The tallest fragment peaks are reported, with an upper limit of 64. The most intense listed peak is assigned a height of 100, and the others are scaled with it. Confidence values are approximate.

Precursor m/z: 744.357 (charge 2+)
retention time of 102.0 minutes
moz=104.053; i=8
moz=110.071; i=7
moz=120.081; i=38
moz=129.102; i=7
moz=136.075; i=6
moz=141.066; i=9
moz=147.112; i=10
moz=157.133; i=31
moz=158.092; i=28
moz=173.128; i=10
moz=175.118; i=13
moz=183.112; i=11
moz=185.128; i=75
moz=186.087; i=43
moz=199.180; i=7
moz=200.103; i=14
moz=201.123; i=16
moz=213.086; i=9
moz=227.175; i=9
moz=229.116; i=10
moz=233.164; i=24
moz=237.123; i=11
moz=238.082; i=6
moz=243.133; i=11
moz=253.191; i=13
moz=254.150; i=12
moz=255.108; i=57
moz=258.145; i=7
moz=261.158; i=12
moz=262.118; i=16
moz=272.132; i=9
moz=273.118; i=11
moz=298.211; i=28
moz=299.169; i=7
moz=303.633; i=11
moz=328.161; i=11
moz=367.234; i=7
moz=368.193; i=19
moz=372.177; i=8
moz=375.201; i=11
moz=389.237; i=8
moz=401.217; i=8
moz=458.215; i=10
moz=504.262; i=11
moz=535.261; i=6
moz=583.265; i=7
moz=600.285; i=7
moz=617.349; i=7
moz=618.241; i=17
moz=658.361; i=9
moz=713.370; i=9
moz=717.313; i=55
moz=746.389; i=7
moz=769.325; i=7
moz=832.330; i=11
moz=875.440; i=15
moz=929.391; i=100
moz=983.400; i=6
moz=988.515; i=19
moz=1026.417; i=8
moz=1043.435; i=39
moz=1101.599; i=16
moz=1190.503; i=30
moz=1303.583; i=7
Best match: LALFNPDVC(+57.02)WD(-18.01)R (90%)
Molecular formula: C68H98N18O18S
Explained intensity: 59%
Backbone bonds with an ion: 10 of 11
Taxon: Homo sapiens
Measured neutral mass: 1486.699 Da
Stretches of unproven order: L1-A2
Fragment annotation: y7 at 929.391; b2 at 185.128; y2-NH3 at 255.108; y5 at 717.313; y8 at 1043.435; imm(F) at 120.081; a2 at 157.133; y9 at 1190.503; y1-NH3 at 158.092; b3 at 298.211; int LF-CO at 233.164; y4 at 618.241; int FN at 262.118; y1 at 175.118; int LF at 261.158; int LFN at 375.201; y6 at 832.330; y3 at 458.215; y2 at 272.132; int PD at 213.086; y8-NH3 at 1026.417; y10 at 1303.583

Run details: Species listed for the study: Caenorhabditis elegans and Homo sapiens. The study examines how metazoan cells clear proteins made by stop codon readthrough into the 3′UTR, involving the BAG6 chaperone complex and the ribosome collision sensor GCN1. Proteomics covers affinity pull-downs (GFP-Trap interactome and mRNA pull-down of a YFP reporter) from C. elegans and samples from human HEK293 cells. The proteins underwent trypsin digestion. These are HCD spectra acquired on Q Exactive HF.